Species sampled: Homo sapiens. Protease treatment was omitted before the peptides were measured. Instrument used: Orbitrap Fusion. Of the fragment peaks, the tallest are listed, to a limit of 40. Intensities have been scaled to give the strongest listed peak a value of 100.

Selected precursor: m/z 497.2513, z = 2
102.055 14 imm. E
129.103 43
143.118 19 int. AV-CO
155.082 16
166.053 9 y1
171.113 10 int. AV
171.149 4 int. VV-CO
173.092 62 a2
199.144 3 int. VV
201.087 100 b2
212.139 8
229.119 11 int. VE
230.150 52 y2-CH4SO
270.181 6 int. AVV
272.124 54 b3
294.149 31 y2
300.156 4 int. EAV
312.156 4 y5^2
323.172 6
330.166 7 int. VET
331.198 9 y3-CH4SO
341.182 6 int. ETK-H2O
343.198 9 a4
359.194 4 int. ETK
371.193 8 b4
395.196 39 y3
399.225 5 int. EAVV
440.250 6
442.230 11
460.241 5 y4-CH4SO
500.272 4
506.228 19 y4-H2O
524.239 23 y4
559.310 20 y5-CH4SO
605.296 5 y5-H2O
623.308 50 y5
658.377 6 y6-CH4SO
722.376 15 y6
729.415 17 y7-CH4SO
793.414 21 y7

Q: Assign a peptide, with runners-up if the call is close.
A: AEAVVETKM[Oxidation]
Posterior probability: 0.99

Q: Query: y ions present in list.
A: y1, y2, y3, y4, y5, y6 and y7.